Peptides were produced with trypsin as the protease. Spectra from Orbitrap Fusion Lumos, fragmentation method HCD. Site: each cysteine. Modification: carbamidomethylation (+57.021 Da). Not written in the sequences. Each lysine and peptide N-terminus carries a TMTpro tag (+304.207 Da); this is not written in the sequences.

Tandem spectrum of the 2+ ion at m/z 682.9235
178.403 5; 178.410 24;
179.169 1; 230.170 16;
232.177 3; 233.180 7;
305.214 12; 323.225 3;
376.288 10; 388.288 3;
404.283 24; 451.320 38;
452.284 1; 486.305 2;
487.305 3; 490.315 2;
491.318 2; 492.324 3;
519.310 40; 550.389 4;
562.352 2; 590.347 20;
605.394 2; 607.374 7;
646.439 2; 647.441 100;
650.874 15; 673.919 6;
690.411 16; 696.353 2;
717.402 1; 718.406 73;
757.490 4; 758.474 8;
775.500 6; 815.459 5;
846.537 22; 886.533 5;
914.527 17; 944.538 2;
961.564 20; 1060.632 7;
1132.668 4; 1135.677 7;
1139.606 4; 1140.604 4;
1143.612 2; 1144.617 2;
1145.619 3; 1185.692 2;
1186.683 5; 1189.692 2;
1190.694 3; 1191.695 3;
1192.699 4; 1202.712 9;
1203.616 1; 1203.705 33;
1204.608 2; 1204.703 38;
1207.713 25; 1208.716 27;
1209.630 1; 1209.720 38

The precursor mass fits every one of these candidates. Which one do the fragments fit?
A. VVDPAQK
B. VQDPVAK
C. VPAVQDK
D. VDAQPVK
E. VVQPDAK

Answer: D

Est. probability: 99%
Labelled peaks: 305.21 whole tag, 376.29 a1, 404.28 b1, 451.32 y1, 491.32 a2, 519.31 b2, 550.39 y2, 562.35 a3, 590.35 b3, 647.44 y3, 673.92 prec-H2O++, 690.41 a4, 718.41 b4, 757.49 y4-H2O, 758.47 y4-NH3, 775.50 y4, 815.46 b5, 846.54 y5, 886.53 a6, 914.53 b6, 944.54 y6-NH3, 961.56 y6